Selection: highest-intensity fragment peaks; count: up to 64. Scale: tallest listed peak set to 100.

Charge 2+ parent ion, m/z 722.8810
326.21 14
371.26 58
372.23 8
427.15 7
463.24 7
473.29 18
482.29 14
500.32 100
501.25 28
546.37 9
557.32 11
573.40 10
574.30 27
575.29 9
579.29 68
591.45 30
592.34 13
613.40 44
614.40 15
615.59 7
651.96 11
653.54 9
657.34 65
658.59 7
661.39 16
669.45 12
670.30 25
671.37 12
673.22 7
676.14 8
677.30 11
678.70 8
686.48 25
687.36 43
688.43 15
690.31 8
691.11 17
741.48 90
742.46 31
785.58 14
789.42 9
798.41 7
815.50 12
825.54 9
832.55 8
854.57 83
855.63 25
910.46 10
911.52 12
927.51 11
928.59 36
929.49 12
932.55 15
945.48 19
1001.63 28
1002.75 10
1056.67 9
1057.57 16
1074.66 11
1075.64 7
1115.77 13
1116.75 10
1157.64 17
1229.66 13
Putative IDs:
* NTNNFIQIEPVR 99%
Modifications: none | Chemical formula: C63H101N19O20 | Monoisotopic mass: 1443.7470 Da | Error: +0.3 ppm | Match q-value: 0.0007 | From protein: Solute-binding protein family 5 domain-containing protein (mhp164, Q601N8) | Location: 649-660 | Measured neutral mass: 1443.747 Da | Stretches of unproven order: N1-T2, P10-R12
Peak labels: 371.26 [y3] | 372.23 [y3 isotope] | 427.15 [b4-NH3] | 482.29 [y4-H2O] | 500.32 [y4] | 501.25 [y4 isotope] | 574.30 [b5-NH3] | 575.29 [b5-NH3 isotope] | 591.45 [b5] | 592.34 [b5 isotope] | 613.40 [y5] | 614.40 [y5 isotope] | 687.36 [b6-NH3] | 688.43 [b6-NH3 isotope] | 741.48 [y6] | 742.46 [y6 isotope] | 815.50 [b7-NH3] | 832.55 [b7] | 854.57 [y7] | 855.63 [y7 isotope] | 927.51 [b8-H2O] | 945.48 [b8] | 1001.63 [y8] | 1002.75 [y8 isotope] | 1057.57 [b9-NH3] | 1074.66 [b9] | 1075.64 [b9 isotope] | 1115.77 [y9] | 1116.75 [y9 isotope] | 1229.66 [y10]

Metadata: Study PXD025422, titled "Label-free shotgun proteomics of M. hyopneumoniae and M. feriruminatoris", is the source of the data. Species listed for the study: Mesomycoplasma hyopneumoniae 232 and Mycoplasma feriruminatoris. Conditions of this sample: strain: 232; material: cells; medium: Hayflick medium without glucose with 0.5% sodium pyruvate; time: 48 h growth. Protease: trypsin. The measurements used LTQ Orbitrap Velos as the mass spectrometer and CID for fragmentation. Fragment m/z values are accurate only to about 0.5.